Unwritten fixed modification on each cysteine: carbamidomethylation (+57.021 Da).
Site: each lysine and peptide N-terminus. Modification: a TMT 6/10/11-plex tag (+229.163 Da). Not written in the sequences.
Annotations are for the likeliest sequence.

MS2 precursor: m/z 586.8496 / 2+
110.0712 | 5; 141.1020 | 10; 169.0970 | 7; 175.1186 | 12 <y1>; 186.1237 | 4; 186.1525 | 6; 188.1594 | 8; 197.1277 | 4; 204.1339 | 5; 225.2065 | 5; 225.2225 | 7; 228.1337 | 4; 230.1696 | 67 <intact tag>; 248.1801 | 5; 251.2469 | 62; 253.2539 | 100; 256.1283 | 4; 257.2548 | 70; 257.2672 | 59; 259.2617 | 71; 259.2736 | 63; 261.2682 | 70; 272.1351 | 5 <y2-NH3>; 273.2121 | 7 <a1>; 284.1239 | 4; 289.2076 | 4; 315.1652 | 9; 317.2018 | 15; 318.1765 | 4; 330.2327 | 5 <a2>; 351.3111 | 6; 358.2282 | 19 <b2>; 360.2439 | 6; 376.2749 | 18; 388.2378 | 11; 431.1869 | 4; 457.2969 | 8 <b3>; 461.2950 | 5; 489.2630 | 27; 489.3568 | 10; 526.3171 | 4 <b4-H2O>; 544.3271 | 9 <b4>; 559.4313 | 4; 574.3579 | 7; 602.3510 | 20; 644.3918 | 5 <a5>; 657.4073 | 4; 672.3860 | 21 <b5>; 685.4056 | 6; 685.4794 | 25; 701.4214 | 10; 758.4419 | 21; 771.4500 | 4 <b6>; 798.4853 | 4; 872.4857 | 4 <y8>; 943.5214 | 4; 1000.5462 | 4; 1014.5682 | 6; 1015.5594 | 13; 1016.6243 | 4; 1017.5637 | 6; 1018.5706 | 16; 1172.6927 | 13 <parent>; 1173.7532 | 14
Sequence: AGVSQVLNR (0.90)
PTMs: only the fixed ones; Calculated monoisotopic mass: 1171.6876 Da; Precursor mass error: -2.5 ppm; Intensity explained: 18%; Bonds covered: 7 of 8; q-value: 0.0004; From protein: DNA-directed RNA polymerase subunit beta (MGAL_10B090695, A0A8B6GVB7); Residues: 465-473; Neutral mass: 1171.685 Da

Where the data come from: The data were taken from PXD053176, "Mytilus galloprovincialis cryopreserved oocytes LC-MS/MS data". This one is from Mytilus galloprovincialis. Conditions of this sample: material: oocytes; multiplexed conditions: seawater control, DMSO 1.5 M, ethylene glycol 1.5 M, each cryoprotectant with flash freezing or monitored slow freezing; fraction: 5. The digestion used trypsin. Data were collected on LTQ Orbitrap Elite.